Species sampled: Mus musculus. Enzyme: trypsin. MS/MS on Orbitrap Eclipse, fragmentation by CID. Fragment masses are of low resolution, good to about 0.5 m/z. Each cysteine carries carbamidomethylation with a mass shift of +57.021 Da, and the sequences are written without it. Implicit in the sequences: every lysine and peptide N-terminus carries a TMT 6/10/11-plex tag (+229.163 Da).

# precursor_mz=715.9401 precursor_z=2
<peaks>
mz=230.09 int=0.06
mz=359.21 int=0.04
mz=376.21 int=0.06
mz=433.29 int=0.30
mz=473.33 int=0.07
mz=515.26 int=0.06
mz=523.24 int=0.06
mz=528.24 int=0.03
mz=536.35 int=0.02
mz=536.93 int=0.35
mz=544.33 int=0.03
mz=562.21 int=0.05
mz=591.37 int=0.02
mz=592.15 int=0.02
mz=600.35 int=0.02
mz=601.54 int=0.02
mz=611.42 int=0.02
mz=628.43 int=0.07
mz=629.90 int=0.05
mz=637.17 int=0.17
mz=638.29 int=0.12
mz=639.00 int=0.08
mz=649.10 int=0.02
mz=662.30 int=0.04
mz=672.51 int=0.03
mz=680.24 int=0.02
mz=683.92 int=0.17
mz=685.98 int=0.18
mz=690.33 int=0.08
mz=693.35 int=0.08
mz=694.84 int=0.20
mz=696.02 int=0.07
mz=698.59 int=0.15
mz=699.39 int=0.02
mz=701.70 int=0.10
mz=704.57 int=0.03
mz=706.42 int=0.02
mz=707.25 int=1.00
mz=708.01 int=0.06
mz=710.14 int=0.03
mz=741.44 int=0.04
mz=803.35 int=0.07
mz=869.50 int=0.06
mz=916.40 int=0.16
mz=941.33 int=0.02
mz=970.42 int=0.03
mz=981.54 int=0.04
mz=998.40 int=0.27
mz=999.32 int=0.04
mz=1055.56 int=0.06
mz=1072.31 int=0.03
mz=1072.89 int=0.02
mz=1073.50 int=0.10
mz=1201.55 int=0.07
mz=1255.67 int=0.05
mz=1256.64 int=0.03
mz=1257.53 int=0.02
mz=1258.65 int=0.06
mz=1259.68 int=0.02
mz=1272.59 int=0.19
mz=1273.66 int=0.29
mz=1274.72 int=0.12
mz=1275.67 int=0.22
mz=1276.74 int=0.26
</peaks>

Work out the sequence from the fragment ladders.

The precursor at m/z 715.9401 with charge 2+ has a neutral mass of 1429.866 Da.

Reading from the C-terminal end, the y series starts at water plus a proton (19.018):
y1 376.21: +357.19 = K(+229.16)
y2 433.29: +57.08 = G
y3 562.21: +128.92 = E
y4 690.33: +128.12 = Q
y5 803.35: +113.02 = L/I
y6 916.40: +113.05 = L/I
Final y -> MH+: 514.47 = tentatively E + R, or V + W, after taking off the terminal +229.16, order unknown

b series | from N-terminus | start H+ (1.007):
b2 515.26: +514.25 = tentatively E + R, or V + W, after taking off the terminal +229.16, order unknown
b3 628.43: +113.17 = L/I
b4 741.44: +113.01 = L/I
b5 869.50: +128.06 = Q
b6 998.40: +128.90 = E
Difference between MH+ less water and the last b ion: 414.46 = tentatively G + K(+229.16), order unknown

From these steps alone: <gap 514.25>LLQEGK. L stands for leucine or isoleucine, which have the same mass.

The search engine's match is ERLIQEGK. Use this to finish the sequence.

514.25 Da is [TMT6plex]-ER, whose residues add up to 514.307.
Total: 1429.866 Da calculated, 1429.866 Da from the precursor.

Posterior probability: 99%
Peak identities: {"precursor-H2O 2+": 707.25, "y7 2+": 536.93, "y2": 433.29, "b6": 998.40, "y6": 916.40, "y4": 690.33, "y5": 803.35, "b3": 628.43, "b2": 515.26, "y1": 376.21, "b5": 869.50, "y3": 562.21, "b6 iso1": 999.32, "b4": 741.44, "b6-NH3": 981.54, "y3-H2O": 544.33, "b3-NH3": 611.42, "a3": 600.35}